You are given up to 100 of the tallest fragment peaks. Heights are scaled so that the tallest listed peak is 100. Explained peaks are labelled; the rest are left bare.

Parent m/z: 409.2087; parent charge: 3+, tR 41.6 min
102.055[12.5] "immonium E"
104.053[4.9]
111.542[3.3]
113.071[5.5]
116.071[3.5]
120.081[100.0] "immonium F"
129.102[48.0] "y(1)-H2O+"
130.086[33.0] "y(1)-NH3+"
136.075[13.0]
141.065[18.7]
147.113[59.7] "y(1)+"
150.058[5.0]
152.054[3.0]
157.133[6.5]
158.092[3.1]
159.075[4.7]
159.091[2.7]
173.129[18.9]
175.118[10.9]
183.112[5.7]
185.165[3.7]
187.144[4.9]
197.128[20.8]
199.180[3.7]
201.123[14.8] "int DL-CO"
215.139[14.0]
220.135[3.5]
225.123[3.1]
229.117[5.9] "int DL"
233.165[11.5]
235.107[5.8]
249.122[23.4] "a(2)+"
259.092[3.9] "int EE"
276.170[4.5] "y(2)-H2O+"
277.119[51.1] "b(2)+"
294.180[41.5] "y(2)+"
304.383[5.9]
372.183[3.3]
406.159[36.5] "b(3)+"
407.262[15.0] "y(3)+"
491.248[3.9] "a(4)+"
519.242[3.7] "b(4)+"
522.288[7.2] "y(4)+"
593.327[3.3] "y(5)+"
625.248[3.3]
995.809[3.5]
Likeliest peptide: FEEINADLFK (almost certain, 99%)
Modified residues: none
Theoretical neutral mass: 1224.6027 Da
Error: +1.3 ppm
Bond coverage: 8 of 9
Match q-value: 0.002
Stretches of unproven order: F1-E2

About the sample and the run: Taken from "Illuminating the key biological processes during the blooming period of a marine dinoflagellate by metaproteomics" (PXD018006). The sample was obtained from Prorocentrum donghaiense. The sample: material: cells (field phytoplankton); setting: coastal sea, dinoflagellate bloom area; extract: tryptic peptides, high-pH reversed-phase fraction. Protease used: trypsin. Fragmentation was carried out by HCD, with Q Exactive HF as the instrument.